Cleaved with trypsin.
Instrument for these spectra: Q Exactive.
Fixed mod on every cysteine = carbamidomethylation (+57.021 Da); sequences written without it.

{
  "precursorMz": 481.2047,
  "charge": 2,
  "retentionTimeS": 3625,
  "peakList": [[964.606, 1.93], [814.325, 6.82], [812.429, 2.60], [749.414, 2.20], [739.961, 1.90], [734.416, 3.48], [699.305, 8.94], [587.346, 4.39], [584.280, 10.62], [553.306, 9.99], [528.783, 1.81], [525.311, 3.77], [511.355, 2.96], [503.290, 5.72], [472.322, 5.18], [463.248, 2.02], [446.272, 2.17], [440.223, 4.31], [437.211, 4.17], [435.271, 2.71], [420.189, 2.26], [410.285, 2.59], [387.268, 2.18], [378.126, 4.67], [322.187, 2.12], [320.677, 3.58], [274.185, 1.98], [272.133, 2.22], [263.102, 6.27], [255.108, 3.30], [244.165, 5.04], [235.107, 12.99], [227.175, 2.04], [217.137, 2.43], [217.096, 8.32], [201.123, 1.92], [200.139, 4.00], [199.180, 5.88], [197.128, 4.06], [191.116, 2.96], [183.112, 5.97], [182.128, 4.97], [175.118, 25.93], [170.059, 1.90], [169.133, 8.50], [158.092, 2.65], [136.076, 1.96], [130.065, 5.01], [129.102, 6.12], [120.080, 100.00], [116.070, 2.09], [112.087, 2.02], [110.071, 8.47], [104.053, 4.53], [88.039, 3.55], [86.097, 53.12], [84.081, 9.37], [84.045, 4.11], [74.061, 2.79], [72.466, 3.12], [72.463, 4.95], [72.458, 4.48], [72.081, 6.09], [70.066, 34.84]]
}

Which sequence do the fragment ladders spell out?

With a charge of 2+, the precursor at m/z 481.2047 amounts to 960.395 Da as a neutral molecule.

Series: y; read from: C-terminus; start: water plus a proton (19.018):
y1 175.118: +156.100 = R
y3 437.211: +262.093 = a gap consistent with D + F, or M + M
y4 584.280: +147.069 = F
y5 699.305: +115.025 = D
y6 814.325: +115.020 = D
From the last y ion up to MH+: 147.08 = F

b ladder as read from the N-terminus, with a proton (1.007) as the base:
b2 263.102: +262.095 = a gap consistent with D + F, or M + M
b3 378.126: +115.024 = D

What the steps support is FDDF{262.093}R; they leave the rest open.

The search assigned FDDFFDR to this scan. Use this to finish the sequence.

262.093 Da is FD, whose residues add up to 262.095.
The peptide's calculated mass is 960.398 Da.

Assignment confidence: secure
Fragment matches:
120.080	immonium F
175.118	y1
235.107	a2
584.280	y4
699.305	y5
814.325	y6
263.102	b2
378.126	b3
437.211	y3
88.039	immonium D
158.092	y1-NH3
420.189	y3-NH3
272.133	y2-H2O
112.087	immonium R-NH3